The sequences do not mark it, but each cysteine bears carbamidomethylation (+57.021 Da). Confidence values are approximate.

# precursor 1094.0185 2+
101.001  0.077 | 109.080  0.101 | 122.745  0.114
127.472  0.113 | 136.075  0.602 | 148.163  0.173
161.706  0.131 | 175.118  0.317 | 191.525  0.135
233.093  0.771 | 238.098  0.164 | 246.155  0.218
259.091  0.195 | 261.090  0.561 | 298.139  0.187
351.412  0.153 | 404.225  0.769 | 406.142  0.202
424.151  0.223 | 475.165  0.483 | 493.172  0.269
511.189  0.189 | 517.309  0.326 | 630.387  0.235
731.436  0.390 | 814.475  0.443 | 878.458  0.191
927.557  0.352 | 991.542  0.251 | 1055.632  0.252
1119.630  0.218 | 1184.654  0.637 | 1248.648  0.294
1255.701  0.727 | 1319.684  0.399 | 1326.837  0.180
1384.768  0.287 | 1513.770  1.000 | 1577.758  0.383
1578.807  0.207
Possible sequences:
#1 EMYSVEEAEQLM(ox)TLISAAR | 99%
Monoisotopic mass: 2186.0235 Da | Share of listed intensity explained: 77% | Residues whose order the peaks leave open: E1-M2, L11-M12, S16-A17
Peak annotations: y14-64 at 1513.77, a2 at 233.09, y4 at 404.23, y12-64 at 1255.70, y11-64 at 1184.65, imm(Y) at 136.08, b2 at 261.09, y8-64 at 814.48, y12 at 1319.68, y7 at 731.44, y14 at 1577.76, y9-64 at 927.56, y5 at 517.31, y1 at 175.12, y11 at 1248.65, b4-18 at 493.17, y9 at 991.54, y6 at 630.39, b3 at 424.15, y2 at 246.16, y10 at 1119.63, b3-18 at 406.14, int EE at 259.09, b4 at 511.19

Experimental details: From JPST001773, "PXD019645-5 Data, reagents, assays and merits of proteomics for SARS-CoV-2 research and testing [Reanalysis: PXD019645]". Protein cleavage by trypsin. MS/MS acquired on Orbitrap Fusion Lumos.